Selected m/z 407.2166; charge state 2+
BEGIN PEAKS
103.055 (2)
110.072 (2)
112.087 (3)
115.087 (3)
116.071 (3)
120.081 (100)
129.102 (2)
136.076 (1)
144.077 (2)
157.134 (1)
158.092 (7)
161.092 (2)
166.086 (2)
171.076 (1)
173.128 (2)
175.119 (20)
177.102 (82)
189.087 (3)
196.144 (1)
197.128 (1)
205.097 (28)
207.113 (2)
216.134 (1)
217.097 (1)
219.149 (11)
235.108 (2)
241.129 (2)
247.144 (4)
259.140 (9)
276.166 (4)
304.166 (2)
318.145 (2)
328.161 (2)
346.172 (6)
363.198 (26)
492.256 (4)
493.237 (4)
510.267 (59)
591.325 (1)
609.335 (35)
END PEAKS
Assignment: GFVFSTR
Assignment confidence: secure, 99%
Also possible: none found
Modified residues: none | Molecular formula: C38H56N10O10 | Mass error: +0.7 ppm | Share of listed intensity explained: 93% | Backbone bonds with an ion: 5 of 6 | Order not fixed by the main ion series: G1-F2
Identified fragments: {"112.087": "immonium R-NH3", "120.081": "immonium F", "158.092": "y1-NH3", "161.092": "internal ST-CO", "171.076": "internal ST-H2O", "175.119": "y1", "177.102": "a2", "189.087": "internal ST", "205.097": "b2", "207.113": "internal FS-CO", "217.097": "internal FS-H2O", "219.149": "internal FV-CO", "235.108": "internal FS", "247.144": "internal FV", "259.140": "y2-NH3", "276.166": "y2", "304.166": "b3", "346.172": "y3-NH3", "363.198": "y3", "492.256": "y4-H2O", "493.237": "y4-NH3", "510.267": "y4", "591.325": "y5-H2O", "609.335": "y5"}

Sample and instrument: The sample derives from Synechococcus elongatus PCC 7942 = FACHB-805. Recorded for this sample: strain: PCC 7942; material: isolated thylakoid membranes; genotype: wild type; medium: BG11; treatment: growth light (40 µmol photons m-2 s-1); time: 14 days. Protein cleavage by trypsin. The instrument used was Q Exactive.